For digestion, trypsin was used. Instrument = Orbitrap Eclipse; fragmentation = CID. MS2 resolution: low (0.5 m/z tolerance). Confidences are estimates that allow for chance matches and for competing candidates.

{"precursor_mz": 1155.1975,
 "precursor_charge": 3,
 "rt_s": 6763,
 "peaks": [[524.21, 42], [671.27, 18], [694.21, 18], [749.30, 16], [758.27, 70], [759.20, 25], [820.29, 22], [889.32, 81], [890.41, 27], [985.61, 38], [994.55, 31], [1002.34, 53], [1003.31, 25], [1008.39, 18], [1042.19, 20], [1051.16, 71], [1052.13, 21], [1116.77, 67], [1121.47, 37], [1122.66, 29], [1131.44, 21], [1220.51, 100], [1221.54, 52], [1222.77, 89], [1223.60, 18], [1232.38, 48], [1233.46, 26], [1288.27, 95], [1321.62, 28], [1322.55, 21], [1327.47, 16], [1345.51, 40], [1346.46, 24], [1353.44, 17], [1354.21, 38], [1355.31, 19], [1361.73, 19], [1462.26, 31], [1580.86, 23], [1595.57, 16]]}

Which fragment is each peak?
524.21 [y4], 671.27 [y5 +M(ox)], 758.27 [y6 +S], 889.32 [y7 +M], 1002.34 [y8 +I], 1131.44 [y9 +E], 1232.38 [y10 +T], 1345.51 [y11 +L], 749.30 [b4], 820.29 [b5 +A], 1008.39 [b7 +ST], 1121.47 [b8 +L], 1220.51 [b9 +V], 1321.62 [b10 +T], 994.55 [b16²⁺], 1116.77 [b18²⁺ +ML], 1288.27 [b21²⁺ +TEI], 1353.44 [b22²⁺ +M], 1580.86 [b26²⁺], 1327.47 [y11-H2O], 985.61 [b16-H2O²⁺], 1051.16 [b17-H2O²⁺], 1222.77 [b20-H2O²⁺], 759.20 [y6 M+1], 890.41 [y7 M+1], 1003.31 [y8 M+1], 1221.54 [b9 M+1], 1233.46 [y10 M+1], 1346.46 [y11 M+1]

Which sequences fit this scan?
(tmtpro)-EEDAASTLVTGSEYETMLTEIMSM(ox)GYER - near certain

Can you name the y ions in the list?
y4, y5, y6, y7, y8, y9, y10 and y11.

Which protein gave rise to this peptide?
UV excision repair protein RAD23 homolog A (RAD23A, P54725), residues 150 to 177.